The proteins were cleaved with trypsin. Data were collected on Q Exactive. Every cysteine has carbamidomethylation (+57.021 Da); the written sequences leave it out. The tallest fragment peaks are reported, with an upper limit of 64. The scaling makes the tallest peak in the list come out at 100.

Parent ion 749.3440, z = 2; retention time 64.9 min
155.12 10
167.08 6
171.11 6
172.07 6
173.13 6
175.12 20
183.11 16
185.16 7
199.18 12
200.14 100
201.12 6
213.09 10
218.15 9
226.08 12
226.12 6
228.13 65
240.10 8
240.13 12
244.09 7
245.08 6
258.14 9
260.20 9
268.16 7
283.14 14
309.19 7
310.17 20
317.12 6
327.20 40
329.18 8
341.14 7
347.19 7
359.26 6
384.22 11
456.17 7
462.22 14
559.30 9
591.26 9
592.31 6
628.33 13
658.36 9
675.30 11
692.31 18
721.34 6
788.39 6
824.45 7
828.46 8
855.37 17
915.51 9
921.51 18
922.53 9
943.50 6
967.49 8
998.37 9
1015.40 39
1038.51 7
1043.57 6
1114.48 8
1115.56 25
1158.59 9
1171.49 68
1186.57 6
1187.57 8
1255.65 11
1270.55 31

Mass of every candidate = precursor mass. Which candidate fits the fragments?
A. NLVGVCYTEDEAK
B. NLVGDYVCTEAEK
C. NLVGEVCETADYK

The answer is A. b and y ions matched in the spectrum: 13 for A, 7 for B and 7 for C.

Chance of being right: 0.99
Peaks accounted for: {"200.14": "a(2)", "201.12": "y(2)-NH3", "218.15": "y(2)", "228.13": "b(2)", "245.08": "internal-ED", "309.19": "b(3)-H2O", "310.17": "b(3)-NH3", "317.12": "internal-GVC", "327.20": "b(3)", "329.18": "y(3)-H2O", "347.19": "y(3)", "384.22": "b(4)", "462.22": "y(4)", "591.26": "y(5)", "692.31": "y(6)", "855.37": "y(7)", "998.37": "y(8)-NH3", "1015.40": "y(8)", "1114.48": "y(9)", "1171.49": "y(10)", "1270.55": "y(11)"}